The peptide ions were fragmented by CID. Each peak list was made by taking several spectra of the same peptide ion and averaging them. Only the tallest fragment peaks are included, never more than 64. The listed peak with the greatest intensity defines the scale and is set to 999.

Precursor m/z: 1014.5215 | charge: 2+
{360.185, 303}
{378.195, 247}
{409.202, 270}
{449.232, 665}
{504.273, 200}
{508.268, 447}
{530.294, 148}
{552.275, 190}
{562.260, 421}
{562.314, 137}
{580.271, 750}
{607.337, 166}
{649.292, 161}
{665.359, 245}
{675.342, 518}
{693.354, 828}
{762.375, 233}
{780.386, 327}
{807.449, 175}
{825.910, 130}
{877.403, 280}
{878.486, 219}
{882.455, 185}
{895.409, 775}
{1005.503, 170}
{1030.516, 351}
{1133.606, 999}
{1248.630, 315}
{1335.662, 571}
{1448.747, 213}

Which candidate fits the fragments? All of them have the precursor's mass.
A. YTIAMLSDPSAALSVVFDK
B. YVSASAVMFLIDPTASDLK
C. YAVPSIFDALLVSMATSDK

The answer is A.

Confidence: 99%
Fragment matches:
1133.606 → y11
693.354 → b6
895.409 → b8
580.271 → b5
449.232 → b4
1335.662 → y13
675.342 → b6-H2O
508.268 → y4
562.260 → b5-H2O
780.386 → b7
1248.630 → y12
360.185 → b3-H2O
877.403 → b8-H2O
409.202 → y3
378.195 → b3
665.359 → a6
762.375 → b7-H2O
878.486 → y8
1448.747 → y14
552.275 → a5
882.455 → y17++
807.449 → y7
1005.503 → prec-H2O++
607.337 → y5
825.910 → y16++